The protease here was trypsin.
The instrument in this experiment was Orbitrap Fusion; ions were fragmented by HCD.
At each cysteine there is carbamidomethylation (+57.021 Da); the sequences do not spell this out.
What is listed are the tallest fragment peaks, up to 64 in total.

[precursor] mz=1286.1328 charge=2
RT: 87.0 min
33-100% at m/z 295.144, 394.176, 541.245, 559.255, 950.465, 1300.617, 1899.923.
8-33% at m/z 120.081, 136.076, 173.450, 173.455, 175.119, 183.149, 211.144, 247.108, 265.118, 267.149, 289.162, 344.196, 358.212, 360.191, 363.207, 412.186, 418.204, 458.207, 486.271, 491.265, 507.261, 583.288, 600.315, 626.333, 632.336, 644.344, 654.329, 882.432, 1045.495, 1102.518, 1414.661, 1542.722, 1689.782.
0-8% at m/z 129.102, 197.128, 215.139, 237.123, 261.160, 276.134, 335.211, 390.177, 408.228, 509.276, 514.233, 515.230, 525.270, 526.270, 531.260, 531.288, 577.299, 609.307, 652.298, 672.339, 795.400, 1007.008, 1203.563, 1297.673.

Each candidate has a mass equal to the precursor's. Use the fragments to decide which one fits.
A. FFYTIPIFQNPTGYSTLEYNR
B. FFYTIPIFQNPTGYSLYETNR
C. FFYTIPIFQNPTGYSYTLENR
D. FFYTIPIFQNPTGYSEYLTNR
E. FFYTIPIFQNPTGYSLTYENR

The answer is C, FFYTIPIFQNPTGYSYTLENR. Ion types: b and y; matched: 18 for A, 18 for B, 21 for C, 18 for D and 19 for E.

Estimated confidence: high, 99%
Assigned peaks: 541.245 (b(4)-18); 1300.617 (y(11)); 295.144 (b(2)); 1899.923 (y(16)); 559.255 (b(4)); 950.465 (y(16)(2+)); 394.176 (internal FYT-18); 267.149 (a(2)); 1414.661 (y(12)); 458.207 (b(3)); 654.329 (b(5)-18); 120.081 (F immonium); 882.432 (y(7)); 136.076 (Y immonium); 600.315 (internal PIFQN); 1542.722 (y(13)); 211.144 (internal IP); 486.271 (internal PIFQ); 289.162 (y(2)); 1689.782 (y(14)); 644.344 (a(5)); 412.186 (internal FYT); 1102.518 (y(9)); 183.149 (internal IP-28); 418.204 (y(3)); 265.118 (internal YT); 358.212 (internal PIF); 632.336 (y(5)); 247.108 (internal YT-18); 1045.495 (y(8)); 175.119 (y(1)); 276.134 (internal FQ); 531.288 (y(4)); 531.260 (a(4)); 795.400 (y(6)); 525.270 (internal FYTI); 261.160 (internal IF); 215.139 (internal TI); 1203.563 (y(10)); 1007.008 (y(17)(2+)); 237.123 (internal YT-28); 197.128 (internal TI-18); 672.339 (b(5)); 390.177 (internal FQN)